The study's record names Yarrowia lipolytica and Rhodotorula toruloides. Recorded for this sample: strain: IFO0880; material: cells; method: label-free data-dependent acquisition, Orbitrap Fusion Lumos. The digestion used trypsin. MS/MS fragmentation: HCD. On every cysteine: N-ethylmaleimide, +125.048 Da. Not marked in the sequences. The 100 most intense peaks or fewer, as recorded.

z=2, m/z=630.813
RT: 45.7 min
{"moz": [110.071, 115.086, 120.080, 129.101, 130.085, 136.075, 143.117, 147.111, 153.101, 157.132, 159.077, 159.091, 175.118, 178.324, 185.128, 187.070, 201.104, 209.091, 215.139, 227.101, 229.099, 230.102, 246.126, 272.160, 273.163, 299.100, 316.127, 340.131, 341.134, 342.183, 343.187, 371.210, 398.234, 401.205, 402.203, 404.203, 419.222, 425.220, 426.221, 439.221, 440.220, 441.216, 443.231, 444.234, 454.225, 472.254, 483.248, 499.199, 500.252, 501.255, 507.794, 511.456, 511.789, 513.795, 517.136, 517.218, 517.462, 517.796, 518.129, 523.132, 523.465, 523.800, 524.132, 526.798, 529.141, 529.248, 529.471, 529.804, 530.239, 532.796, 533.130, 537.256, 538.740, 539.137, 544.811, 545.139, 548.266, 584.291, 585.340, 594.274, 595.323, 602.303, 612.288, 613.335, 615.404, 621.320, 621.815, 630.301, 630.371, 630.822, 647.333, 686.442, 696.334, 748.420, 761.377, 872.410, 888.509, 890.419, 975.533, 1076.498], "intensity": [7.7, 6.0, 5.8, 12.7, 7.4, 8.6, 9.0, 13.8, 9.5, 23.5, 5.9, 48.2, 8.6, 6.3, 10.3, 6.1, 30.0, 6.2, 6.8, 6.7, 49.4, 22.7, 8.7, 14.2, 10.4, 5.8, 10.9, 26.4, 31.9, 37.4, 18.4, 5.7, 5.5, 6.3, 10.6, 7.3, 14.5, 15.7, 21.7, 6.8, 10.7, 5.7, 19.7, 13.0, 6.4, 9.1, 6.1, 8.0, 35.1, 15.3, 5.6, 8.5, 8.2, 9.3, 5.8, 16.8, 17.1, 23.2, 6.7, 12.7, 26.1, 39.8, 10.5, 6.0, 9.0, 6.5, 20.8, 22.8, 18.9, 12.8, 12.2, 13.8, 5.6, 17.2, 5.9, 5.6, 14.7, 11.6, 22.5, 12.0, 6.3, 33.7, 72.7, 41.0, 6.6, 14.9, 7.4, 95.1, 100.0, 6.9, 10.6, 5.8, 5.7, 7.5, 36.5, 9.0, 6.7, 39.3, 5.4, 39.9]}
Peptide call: ALWENVEGSQK
Est. probability: 99%
PTMs: none
Chemical formula: C55H85N15O19
Calculated mass: 1259.6146 Da
Intensity explained: 23%
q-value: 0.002
Termini: one end was not made by the enzyme
Residues whose order the peaks leave open: A1-L2, G8-Q10
Peak assignments: 147.111 is y1 | 419.222 is y4 | 548.266 is y5 | 647.333 is y6 | 761.377 is y7 | 890.419 is y8 | 1076.498 is y9 | 185.128 is b2 | 371.210 is b3 | 500.252 is b4 | 129.101 is y1-H2O | 130.085 is y1-NH3 | 402.203 is y4-NH3 | 872.410 is y8-H2O | 530.239 is y9-NH3^2 | 696.334 is b6-NH3 | 157.132 is a2 | 472.254 is a4 | 159.091 is Imm-W | 501.255 is b4 13C